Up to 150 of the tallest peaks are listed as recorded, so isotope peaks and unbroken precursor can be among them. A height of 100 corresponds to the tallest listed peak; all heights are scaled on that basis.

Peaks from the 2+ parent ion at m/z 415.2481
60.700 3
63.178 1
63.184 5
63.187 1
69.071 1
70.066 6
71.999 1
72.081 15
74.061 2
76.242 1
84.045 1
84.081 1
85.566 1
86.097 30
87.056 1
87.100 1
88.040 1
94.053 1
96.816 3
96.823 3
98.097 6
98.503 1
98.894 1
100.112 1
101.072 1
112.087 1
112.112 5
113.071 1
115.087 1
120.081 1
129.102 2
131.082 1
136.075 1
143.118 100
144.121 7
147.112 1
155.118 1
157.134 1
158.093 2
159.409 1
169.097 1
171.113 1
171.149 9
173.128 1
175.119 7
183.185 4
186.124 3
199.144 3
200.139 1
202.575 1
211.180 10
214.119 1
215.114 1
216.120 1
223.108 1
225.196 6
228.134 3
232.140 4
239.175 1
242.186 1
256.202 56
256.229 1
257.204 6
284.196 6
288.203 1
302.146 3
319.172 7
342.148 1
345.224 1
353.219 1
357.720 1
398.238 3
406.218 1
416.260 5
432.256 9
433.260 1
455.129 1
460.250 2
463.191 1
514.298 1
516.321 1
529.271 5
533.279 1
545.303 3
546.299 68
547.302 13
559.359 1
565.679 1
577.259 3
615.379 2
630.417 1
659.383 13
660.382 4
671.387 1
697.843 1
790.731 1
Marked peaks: 175.119 [y1]; 232.140 [y2]; 319.172 [y3]; 432.256 [y4]; 546.299 [y5]; 659.383 [y6]; 171.113 [b1]; 284.196 [b2]; 398.238 [b3]; 158.093 [y1-NH3]; 215.114 [y2-NH3]; 302.146 [y3-NH3]; 529.271 [y5-NH3]; 143.118 [a1]; 256.202 [a2]; 200.139 [int IN-CO]; 228.134 [int IN]; 86.097 [imm L/I]; 87.056 [imm N]; 112.087 [imm R-NH3]; 87.100 [imm L/I M+1]; 144.121 [a1 M+1]; 257.204 [a2 M+1]; 433.260 [y4 M+1]; 547.302 [y5 M+1]; 660.382 [y6 M+1]
Possible peptides:
1. [+57.0215]-LINLSGR - high
PTMs: carbamidomethylation on the N-terminus; Monoisotopic mass: 828.4818 Da; Mass error: -0.1 ppm; Matched intensity: 71%; Cleavages seen: 6 of 6; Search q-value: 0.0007; Neutral mass: 828.482 Da; Residues the ladder does not order: none

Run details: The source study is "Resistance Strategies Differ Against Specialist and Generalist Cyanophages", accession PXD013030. The sample was digested using trypsin. For these measurements the instrument was Q Exactive and fragmentation was done by HCD.